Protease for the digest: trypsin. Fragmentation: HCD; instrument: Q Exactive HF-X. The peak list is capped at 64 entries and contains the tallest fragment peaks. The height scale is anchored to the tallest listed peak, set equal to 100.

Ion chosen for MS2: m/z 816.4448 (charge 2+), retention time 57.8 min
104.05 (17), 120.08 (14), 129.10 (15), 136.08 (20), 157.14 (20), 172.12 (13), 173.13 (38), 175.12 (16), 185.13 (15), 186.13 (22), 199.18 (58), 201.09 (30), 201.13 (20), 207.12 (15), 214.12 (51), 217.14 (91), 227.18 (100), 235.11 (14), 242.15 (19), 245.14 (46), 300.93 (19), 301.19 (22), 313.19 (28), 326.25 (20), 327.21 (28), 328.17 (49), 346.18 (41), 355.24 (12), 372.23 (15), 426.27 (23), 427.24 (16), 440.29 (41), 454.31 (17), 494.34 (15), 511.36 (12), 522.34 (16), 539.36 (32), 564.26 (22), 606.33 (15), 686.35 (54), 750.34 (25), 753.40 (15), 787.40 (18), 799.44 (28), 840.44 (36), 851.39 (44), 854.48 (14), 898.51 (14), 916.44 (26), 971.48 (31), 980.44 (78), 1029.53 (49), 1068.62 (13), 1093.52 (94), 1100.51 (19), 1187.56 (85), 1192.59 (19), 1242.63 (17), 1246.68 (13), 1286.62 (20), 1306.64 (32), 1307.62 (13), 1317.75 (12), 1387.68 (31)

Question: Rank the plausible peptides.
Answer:
1. LLVNVIETWNM(+15.99)QR, 0.99

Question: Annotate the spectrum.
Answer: 175.12 [y1], 564.26 [y4], 750.34 [y5], 851.39 [y6], 980.44 [y7], 1093.52 [y8], 1192.59 [y9], 1306.64 [y10], 227.18 [b2], 326.25 [b3], 440.29 [b4], 539.36 [b5], 1068.62 [b9], 787.40 [y6-CH4SO], 916.44 [y7-CH4SO], 1242.63 [y10-CH4SO], 522.34 [b5-NH3], 199.18 [a2], 511.36 [a5], 313.19 [internal VNV], 327.21 [internal LVN], 426.27 [internal LVNV], 104.05 [M immonium]

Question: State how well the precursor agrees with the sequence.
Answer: theoretical_mz=816.4323; error=+15.3 ppm.

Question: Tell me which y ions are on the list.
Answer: y1, y4, y5, y6, y7, y8, y9 and y10.

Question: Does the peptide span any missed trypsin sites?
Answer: None.